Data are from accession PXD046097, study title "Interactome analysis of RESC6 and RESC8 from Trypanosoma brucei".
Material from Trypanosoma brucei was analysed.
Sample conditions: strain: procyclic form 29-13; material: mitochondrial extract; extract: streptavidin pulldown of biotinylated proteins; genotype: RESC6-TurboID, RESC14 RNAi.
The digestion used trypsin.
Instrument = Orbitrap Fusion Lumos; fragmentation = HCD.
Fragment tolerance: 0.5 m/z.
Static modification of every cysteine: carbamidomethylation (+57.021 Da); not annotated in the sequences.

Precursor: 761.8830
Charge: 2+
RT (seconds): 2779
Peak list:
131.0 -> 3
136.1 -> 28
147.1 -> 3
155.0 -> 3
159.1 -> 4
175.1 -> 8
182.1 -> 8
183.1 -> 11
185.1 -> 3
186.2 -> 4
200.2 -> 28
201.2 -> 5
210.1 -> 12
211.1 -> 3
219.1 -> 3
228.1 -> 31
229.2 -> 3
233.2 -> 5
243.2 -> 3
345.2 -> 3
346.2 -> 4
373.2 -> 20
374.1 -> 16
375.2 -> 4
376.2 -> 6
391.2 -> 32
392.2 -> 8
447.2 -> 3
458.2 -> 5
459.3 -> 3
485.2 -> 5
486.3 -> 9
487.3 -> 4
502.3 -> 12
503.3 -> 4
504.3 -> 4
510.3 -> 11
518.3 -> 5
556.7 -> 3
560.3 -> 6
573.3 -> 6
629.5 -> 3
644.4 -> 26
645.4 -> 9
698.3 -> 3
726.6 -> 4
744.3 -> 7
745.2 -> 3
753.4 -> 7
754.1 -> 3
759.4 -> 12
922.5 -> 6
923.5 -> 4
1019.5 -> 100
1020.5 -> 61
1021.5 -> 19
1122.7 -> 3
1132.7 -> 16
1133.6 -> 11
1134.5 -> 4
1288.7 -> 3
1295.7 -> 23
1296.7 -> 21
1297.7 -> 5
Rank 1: QVYLPYDAAPTER, probability 99%
Molecular formula: C69H103N17O22; Monoisotopic mass: 1521.7464 Da; Precursor error: +3.3 ppm; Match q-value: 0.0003; Source protein: Uncharacterized protein (Tb08.26N11.330, Q581Z4); Species: Trypanosoma brucei; Measured neutral mass: 1521.751 Da; Stretches of unproven order: Q1-V2, P5-Y6, P10-E12
Ion assignments:
136.1,immonium Y
175.1,y(1)
200.2,a(2)
210.1,b(2)-H2O
228.1,b(2)
373.2,b(3)-H2O
391.2,b(3)
392.2,b(3) M+1
485.2,y(4)-NH3
486.3,b(4)-H2O
502.3,y(4)
503.3,y(4) M+1
504.3,b(4)
510.3,y(9)^2
644.4,y(6)
645.4,y(6) M+1
759.4,y(7)
1019.5,y(9)
1020.5,y(9) M+1
1132.7,y(10)
1133.6,y(10) M+1
1295.7,y(11)
1296.7,y(11) M+1